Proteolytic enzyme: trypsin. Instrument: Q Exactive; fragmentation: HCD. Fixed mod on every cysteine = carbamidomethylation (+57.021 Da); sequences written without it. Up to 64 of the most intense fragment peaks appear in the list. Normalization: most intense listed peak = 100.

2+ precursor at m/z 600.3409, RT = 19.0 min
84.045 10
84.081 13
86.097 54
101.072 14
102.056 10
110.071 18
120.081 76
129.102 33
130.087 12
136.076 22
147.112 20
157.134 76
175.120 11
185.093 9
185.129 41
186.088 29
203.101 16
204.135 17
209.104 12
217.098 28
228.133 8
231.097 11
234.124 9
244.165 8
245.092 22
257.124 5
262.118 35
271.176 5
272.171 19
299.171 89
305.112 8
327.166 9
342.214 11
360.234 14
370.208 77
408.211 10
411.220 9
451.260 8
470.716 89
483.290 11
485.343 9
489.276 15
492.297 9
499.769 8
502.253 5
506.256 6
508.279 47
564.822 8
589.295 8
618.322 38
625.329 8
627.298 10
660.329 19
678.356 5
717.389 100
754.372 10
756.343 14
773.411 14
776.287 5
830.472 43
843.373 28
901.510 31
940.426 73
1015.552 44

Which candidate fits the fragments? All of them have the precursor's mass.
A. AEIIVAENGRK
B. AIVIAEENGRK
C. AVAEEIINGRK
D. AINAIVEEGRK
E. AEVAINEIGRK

(D)

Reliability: 99%
Fragment annotation: 84.045 immonium E-H2O | 84.081 immonium K-NH3 | 86.097 immonium L/I | 102.056 immonium E | 129.102 y1-H2O | 130.087 y1-NH3 | 147.112 y1 | 157.134 a2 | 185.129 b2 | 186.088 int(NA) | 228.133 int(IN) | 271.176 a3 | 299.171 b3 | 342.214 a4 | 360.234 y3 | 370.208 b4 | 451.260 y8^2 | 483.290 b5 | 489.276 y4 | 499.769 y9-NH3^2 | 508.279 y9^2 | 564.822 y10^2 | 618.322 y5 | 717.389 y6 | 830.472 y7 | 901.510 y8 | 1015.552 y9
Looks chimeric with: FNPSESETYK/2 at m/z 601.27, with 262.118 b2 | 627.298 y5 | 756.343 y6 | 843.373 y7 | 940.426 y8